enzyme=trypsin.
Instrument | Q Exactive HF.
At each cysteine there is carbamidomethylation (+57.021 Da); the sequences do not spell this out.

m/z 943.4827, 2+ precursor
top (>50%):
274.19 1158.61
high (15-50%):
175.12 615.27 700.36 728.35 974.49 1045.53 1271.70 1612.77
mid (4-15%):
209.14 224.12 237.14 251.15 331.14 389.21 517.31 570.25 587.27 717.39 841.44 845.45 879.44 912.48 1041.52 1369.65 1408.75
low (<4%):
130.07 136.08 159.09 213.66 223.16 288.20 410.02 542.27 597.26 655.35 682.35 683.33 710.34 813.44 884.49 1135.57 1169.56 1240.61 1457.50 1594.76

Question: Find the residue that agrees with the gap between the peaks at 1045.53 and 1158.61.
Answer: A residue mass of 113.08, that of leucine or isoleucine (L/I), matches the observed gap of 113.08.

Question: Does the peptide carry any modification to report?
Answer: No modification to report.

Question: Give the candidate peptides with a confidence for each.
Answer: WGSFHLLAEQAEKDVR
Confidence in the match: 0.98

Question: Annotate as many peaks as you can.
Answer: 159.09 imm. W, 175.12 y1, 223.16 internal-HL-CO, 251.15 internal-HL, 274.19 y2, 331.14 b3, 389.21 y3, 517.31 y4, 587.27 a5, 597.26 b5-H2O, 615.27 b5, 700.36 y6-NH3, 710.34 b6-H2O, 717.39 y6, 728.35 b6, 813.44 a7, 841.44 b7, 845.45 y7, 912.48 b8, 974.49 y8, 1041.52 b9, 1045.53 y9, 1158.61 y10, 1240.61 b11, 1271.70 y11, 1369.65 b12, 1408.75 y12, 1594.76 b14-H2O, 1612.77 b14

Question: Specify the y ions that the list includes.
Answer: y1, y2, y3, y4, y6, y7, y8, y9, y10, y11 and y12.